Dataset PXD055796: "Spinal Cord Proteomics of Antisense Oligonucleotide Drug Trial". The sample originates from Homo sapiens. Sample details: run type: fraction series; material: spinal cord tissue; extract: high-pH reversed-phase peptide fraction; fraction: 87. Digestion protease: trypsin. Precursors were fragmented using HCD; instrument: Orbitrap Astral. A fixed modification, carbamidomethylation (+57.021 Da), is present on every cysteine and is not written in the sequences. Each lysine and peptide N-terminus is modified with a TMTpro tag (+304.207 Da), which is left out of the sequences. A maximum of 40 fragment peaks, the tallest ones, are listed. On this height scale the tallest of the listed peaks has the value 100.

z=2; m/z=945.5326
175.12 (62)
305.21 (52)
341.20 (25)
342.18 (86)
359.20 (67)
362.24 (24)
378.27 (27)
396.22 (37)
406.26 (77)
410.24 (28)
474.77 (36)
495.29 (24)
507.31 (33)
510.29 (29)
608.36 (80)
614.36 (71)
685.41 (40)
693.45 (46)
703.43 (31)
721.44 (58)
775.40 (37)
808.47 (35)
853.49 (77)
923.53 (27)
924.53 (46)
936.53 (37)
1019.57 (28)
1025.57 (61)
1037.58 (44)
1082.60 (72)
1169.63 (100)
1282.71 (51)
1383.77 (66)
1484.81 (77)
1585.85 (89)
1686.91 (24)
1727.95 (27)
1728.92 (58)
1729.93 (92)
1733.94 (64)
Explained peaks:
- y1, 175.12
- cleaved tag, 305.21
- y3-H2O, 341.20
- y3-NH3, 342.18
- y3, 359.20
- a1, 378.27
- int. PAAGV, 396.22
- b1, 406.26
- int. PAAGVV, 495.29
- b2, 507.31
- b3, 608.36
- y6, 614.36
- y7, 685.41
- a4, 693.45
- b4-H2O, 703.43
- b4, 721.44
- b5, 808.47
- y9, 853.49
- y10, 924.53
- p-H2O 2+, 936.53
- b8-H2O, 1019.57
- y11, 1025.57
- b8, 1037.58
- y12, 1082.60
- y13, 1169.63
- y14, 1282.71
- y15, 1383.77
- y16, 1484.81
Best candidate: TTTLSGTAPAAGVVPSR (confident)
PTMs: only the fixed ones
Molecular formula: C75[13C]7H141N21[15N]2O27
Calculated mass: 1889.0543 Da
Precursor error: -1.9 ppm
Precursor neutral mass: 1889.051 Da